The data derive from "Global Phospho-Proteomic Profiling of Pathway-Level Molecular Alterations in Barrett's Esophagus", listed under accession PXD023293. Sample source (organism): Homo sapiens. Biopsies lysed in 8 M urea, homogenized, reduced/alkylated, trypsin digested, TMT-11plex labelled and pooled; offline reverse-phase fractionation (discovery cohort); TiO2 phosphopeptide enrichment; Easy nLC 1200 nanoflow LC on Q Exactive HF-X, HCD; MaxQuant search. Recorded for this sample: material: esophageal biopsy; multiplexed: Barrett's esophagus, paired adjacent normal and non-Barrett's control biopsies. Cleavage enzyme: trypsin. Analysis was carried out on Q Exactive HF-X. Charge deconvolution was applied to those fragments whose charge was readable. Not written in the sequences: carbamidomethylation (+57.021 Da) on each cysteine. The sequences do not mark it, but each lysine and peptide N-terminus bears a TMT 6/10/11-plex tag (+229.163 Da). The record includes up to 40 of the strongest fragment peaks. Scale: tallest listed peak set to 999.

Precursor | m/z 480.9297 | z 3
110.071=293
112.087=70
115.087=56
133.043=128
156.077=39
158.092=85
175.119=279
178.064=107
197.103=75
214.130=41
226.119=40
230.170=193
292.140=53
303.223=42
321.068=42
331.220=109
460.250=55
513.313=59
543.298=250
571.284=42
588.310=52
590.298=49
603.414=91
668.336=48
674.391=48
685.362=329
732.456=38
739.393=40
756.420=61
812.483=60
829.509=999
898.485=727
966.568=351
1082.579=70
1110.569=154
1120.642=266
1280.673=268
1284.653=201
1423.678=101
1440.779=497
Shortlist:
  TPDGRPQEVGR | confident, 99%
Modified residues: only the fixed ones; Formula: C57[13C]4H102N19[15N]O20; Precursor error: -0.8 ppm; Matched intensity: 48%; Bonds covered: 7 of 10; Protein match: Integrin alpha-5 (ITGA5, P08648); Protein positions: 354-364; Taxon: Homo sapiens; Residues whose order the peaks leave open: P2-D3, G4-R5, V9-G10
Peaks accounted for: 175.119 -> y1 +R; 460.250 -> y4 +EVG; 588.310 -> y5 +Q; 685.362 -> y6 +P; 898.485 -> y8 +GR; 331.220 -> b1 +T; 543.298 -> b3 +PD; 756.420 -> b5 +GR; 1110.569 -> b8 +PQE; 158.092 -> y1-NH3; 214.130 -> y2-H2O; 571.284 -> y5-NH3; 668.336 -> y6-NH3; 739.393 -> b5-NH3; 303.223 -> a1; 1082.579 -> a8; 1440.779 -> precursor; 112.087 -> Imm-R-NH3; 230.170 -> intact tag